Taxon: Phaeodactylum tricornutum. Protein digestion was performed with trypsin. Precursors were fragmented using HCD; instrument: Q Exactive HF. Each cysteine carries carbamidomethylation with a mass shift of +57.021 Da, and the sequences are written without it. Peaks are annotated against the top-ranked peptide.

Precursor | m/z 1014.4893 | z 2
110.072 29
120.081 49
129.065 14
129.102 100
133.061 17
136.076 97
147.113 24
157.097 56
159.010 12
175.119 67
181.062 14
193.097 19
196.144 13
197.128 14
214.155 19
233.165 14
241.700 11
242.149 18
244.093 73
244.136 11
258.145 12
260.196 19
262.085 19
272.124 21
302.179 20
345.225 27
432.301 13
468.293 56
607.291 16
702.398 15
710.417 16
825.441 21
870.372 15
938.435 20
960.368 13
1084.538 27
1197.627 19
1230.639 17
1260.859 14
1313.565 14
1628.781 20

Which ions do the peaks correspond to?
110.072 → Imm-H
129.102 → a2
147.113 → y1
157.097 → b2
260.196 → y2
272.124 → b3
468.293 → y4
710.417 → y6
825.441 → y7
1084.538 → y9
1197.627 → y10
1628.781 → y14

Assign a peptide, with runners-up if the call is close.
GVDQTSNELCVDLEHAIK
Match probability: 0.99

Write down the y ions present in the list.
y1, y2, y4, y6, y7, y9, y10 and y14.